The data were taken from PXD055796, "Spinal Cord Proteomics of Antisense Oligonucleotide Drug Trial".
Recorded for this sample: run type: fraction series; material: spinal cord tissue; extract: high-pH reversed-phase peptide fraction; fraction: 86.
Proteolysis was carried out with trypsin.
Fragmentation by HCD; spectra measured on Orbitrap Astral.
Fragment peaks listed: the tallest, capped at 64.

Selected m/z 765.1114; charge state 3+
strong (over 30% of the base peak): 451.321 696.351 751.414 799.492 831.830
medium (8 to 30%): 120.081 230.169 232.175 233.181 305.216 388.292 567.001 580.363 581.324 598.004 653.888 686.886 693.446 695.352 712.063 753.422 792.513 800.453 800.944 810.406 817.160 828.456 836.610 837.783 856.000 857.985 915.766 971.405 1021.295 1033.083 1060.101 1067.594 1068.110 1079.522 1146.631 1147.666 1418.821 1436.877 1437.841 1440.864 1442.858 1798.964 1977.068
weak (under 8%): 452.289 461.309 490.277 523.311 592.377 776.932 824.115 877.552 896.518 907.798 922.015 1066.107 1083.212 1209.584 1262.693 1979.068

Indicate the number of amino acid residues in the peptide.
11 amino acid residues.

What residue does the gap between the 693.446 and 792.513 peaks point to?
The gap equals 99.067 and corresponds to valine (V), which has a residue mass of 99.068.

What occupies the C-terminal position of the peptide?
K, lysine.

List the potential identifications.
(+304.21)-FEDPK(+304.21)FEVIEK(+304.21)
Est. probability: 0.99
Other possibilities: nothing close

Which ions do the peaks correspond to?
120.081  immonium F
305.216  whole tag
451.321  y1+
452.289  b1+
580.363  y2+
581.324  b2+
686.886  b6++
693.446  y3+
696.351  b3+
751.414  b7++
792.513  y4+
799.492  y8++
800.944  b8++
922.015  b10++